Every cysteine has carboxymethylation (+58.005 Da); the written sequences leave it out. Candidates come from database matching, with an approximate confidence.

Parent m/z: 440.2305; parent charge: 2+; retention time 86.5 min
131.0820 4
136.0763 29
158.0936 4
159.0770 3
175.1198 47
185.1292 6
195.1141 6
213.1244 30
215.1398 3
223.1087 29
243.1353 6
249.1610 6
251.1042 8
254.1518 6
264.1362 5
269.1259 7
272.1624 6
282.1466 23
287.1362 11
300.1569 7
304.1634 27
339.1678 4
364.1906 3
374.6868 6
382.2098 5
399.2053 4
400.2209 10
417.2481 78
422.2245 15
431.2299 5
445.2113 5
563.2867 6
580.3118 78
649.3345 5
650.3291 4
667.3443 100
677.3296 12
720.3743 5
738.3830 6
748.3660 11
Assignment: [Formyl]-LASYLER
Reliability: very likely
Mods: formylation on the N-terminus; Formula: C39H62N10O13; Calculated mass: 878.4498 Da
Fragment matches:
y1	175.1198
y2	304.1634
y3	417.2481
y4	580.3118
y5	667.3443
y6	738.3830
b2	213.1244
b3	300.1569
y1-NH3	158.0936
y2-NH3	287.1362
y3-NH3	400.2209
y4-NH3	563.2867
y5-H2O	649.3345
y6-H2O	720.3743
b2-H2O	195.1141
b3-H2O	282.1466
b4-H2O	445.2113
a2	185.1292
a3	272.1624
p-H2O++	431.2299
internal AS-CO	131.0820
internal AS	159.0770
internal LE-CO	215.1398
internal SY-CO	223.1087
internal LE	243.1353
internal SY	251.1042
internal SYL	364.1906
Y immonium	136.0763

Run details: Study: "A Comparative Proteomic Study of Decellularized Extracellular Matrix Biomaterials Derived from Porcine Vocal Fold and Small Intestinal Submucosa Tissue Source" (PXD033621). The sample under study is from Sus scrofa. Sample conditions: material: vocal fold; treatment: decellularized. Cleavage enzyme: trypsin. Measurements were performed with Orbitrap Fusion as the instrument.